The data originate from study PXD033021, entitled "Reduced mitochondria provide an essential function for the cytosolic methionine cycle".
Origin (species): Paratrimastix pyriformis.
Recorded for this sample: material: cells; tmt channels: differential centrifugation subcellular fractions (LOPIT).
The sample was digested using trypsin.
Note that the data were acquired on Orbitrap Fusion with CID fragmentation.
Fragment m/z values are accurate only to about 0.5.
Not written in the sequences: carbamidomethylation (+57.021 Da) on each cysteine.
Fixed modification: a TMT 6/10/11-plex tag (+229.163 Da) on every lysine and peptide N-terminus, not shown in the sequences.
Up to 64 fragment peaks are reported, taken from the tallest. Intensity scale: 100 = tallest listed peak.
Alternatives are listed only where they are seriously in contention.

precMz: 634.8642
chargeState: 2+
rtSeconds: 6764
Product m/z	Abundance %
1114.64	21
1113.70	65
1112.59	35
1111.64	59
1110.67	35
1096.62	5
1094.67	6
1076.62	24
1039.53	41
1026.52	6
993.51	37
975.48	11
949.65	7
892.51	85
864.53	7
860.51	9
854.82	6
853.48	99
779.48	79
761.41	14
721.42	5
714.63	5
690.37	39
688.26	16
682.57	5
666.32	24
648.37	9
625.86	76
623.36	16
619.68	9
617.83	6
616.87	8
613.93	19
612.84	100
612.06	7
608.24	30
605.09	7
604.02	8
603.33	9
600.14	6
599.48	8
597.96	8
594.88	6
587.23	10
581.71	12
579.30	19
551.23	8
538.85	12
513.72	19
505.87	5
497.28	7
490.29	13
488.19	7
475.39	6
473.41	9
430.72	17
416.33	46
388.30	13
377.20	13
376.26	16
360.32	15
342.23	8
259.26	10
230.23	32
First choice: WYSLITTR, probability 0.99
Elemental formula: C57[13C]4H94N13[15N]O15 | Theoretical neutral mass: 1267.7128 Da | Mass error: +0.9 ppm | Matched intensity: 46% | Protein's organism: Paratrimastix pyriformis | Order not shown by the fragments: none
Fragment annotation: y3 = 377.20, y4 = 490.29, y5 = 603.33, y6 = 690.37, y7 = 853.48, b1 = 416.33, b2 = 579.30, b3 = 666.32, b4 = 779.48, b5 = 892.51, b6 = 993.51, b7 = 1094.67, b3-H2O = 648.37, b4-H2O = 761.41, b6-H2O = 975.48, b7-H2O = 1076.62, a1 = 388.30, a2 = 551.23, a5 = 864.53, prec-H2O++ = 625.86